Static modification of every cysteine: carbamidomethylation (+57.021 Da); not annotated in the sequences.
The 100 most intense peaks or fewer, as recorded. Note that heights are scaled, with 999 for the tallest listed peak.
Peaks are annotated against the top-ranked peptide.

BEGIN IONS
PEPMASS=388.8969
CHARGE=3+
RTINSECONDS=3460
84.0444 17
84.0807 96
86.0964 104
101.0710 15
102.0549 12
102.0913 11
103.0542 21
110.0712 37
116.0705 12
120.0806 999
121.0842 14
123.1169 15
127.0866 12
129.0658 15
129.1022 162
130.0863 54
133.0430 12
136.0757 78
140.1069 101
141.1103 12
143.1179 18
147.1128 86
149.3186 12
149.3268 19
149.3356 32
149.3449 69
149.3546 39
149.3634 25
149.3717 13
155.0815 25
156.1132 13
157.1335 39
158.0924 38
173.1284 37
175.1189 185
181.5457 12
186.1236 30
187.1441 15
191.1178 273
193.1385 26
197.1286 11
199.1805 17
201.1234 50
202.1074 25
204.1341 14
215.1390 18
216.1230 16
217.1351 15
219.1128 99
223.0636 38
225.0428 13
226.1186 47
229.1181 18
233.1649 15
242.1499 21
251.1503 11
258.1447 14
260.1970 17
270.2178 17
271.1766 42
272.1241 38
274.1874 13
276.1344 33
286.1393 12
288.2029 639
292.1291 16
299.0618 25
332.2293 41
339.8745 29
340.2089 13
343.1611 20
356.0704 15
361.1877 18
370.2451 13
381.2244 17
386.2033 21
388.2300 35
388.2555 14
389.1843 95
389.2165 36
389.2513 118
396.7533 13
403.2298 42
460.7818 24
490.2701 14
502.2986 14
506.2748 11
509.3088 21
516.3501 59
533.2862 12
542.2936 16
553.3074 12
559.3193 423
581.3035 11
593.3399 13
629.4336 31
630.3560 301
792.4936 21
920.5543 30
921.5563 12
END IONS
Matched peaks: y1 147.1128, y3 332.2293, y4 516.3501, y5 629.4336, y6 792.4936, y6²⁺ 396.7533, y8 920.5543, y8²⁺ 460.7818, y9²⁺ 509.3088, y9³⁺ 339.8745, y1-H2O 129.1022, y1-NH3 130.0863, a2 217.1351, internal PGA 226.1186, internal GAY 292.1291, internal K[+56.0262]GK 370.2451, internal PGAY 389.1843, immonium K-NH3 84.0807, immonium L/I 86.0964, immonium F 120.0806, immonium Y 136.0757, immonium F isotope 121.0842, y9³⁺ isotope 340.2089, y8 isotope 921.5563
Best match: FPGAYLK[+56.0262]GKK
ID confidence: favoured

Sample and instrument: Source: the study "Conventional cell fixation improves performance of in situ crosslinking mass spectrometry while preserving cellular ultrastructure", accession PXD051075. The study's record names Escherichia coli and Homo sapiens. Sample details: strain: A549; material: cells; treatment: no fixation; dose: 1 mM labeling reagent; time: 30 min labeling; medium: Ham's F-12K with 10% FBS. Digestion of the proteins employed trypsin. Run on Orbitrap Eclipse, fragmented with HCD.